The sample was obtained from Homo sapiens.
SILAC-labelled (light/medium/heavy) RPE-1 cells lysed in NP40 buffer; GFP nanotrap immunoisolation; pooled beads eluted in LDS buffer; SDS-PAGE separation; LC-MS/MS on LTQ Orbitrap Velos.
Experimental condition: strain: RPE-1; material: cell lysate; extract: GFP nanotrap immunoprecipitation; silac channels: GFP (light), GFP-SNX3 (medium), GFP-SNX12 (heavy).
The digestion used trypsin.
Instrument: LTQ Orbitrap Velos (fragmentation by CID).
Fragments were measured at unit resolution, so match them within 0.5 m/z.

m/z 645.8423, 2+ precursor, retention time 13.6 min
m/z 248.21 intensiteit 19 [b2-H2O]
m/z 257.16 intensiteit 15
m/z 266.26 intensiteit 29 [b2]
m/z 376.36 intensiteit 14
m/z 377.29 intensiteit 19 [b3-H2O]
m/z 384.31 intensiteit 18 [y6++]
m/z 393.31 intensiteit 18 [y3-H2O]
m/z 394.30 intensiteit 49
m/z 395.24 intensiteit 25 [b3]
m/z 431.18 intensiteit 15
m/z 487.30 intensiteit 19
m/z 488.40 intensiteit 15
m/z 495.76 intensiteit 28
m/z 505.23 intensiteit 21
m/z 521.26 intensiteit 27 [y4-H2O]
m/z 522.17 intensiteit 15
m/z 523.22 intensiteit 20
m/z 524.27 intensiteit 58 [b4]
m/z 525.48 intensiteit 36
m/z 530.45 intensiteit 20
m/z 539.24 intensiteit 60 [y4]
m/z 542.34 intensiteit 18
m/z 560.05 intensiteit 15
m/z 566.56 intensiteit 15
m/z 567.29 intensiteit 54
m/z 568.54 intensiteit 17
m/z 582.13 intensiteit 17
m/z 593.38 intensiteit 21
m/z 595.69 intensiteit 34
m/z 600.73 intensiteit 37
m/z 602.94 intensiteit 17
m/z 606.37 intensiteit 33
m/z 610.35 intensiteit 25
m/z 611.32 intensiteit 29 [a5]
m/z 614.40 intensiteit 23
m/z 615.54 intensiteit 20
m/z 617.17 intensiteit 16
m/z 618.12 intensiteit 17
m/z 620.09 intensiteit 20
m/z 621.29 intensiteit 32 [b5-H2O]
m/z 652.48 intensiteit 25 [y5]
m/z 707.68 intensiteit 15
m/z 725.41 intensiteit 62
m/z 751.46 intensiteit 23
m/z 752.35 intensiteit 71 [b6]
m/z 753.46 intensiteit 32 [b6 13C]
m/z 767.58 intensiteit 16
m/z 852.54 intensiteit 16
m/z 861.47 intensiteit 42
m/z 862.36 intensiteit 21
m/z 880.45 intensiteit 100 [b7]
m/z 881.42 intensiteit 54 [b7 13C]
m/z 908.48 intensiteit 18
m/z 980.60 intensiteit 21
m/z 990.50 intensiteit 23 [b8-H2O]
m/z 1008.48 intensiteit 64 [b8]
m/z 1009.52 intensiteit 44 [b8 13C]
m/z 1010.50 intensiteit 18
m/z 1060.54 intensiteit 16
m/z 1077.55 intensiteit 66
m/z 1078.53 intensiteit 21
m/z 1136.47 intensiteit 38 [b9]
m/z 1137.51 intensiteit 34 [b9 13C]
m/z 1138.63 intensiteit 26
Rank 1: R[Label:13C(6)15N(4)]VEEDIQQQK[Label:13C(6)15N(2)], 0.99
Chemical formula: C40[13C]12H89N11[15N]6O20 | Explained intensity: 44% | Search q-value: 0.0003 | From protein: Desmoplakin (DSP, P15924) | Location: 1425-1434 | Organism: Homo sapiens | Precursor neutral mass: 1289.670 Da